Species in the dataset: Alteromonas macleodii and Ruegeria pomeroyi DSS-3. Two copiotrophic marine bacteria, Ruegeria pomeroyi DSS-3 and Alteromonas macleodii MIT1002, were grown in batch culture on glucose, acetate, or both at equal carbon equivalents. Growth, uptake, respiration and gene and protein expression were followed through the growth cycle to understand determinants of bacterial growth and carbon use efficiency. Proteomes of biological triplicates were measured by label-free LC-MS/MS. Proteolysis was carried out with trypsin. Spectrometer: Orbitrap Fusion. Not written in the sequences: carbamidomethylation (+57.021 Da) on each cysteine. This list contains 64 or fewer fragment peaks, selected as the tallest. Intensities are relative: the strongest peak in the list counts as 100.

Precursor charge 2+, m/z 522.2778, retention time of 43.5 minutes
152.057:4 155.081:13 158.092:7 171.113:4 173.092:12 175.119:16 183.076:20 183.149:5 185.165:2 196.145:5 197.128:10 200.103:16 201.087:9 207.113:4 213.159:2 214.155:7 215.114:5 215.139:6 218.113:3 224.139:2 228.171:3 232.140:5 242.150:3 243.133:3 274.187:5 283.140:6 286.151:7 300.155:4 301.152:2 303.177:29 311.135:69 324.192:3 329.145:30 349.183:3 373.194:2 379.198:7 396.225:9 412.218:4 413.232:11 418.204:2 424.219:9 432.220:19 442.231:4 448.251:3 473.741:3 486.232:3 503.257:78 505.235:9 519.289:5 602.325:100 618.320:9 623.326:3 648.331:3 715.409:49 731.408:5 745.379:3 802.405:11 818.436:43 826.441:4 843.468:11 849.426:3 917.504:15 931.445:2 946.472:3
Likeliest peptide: EAQIVAEAGR
Match confidence: 99%
Molecular formula: C43H74N14O16
Calculated mass: 1042.5407 Da
Mass error: +0.3 ppm
Cleavages seen: 8 of 9
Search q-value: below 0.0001
Taxon: Ruegeria pomeroyi
Measured neutral mass: 1042.541 Da
Marked peaks: 158.092 -> y1-NH3, 171.113 -> internal VA, 173.092 -> a2, 175.119 -> y1, 183.076 -> b2-H2O, 185.165 -> internal IV-CO, 200.103 -> internal AQ, 201.087 -> b2, 213.159 -> internal IV, 214.155 -> internal QI-CO, 215.114 -> y2-NH3, 232.140 -> y2, 242.150 -> internal QI, 286.151 -> y3-NH3, 300.155 -> internal VAE, 301.152 -> a3, 303.177 -> y3, 311.135 -> b3-H2O, 329.145 -> b3, 413.232 -> y8-H2O²⁺, 424.219 -> b4-H2O, 432.220 -> y4, 442.231 -> b4, 486.232 -> y5-NH3, 503.257 -> y5, 602.325 -> y6, 715.409 -> y7, 826.441 -> y8-NH3, 843.468 -> y8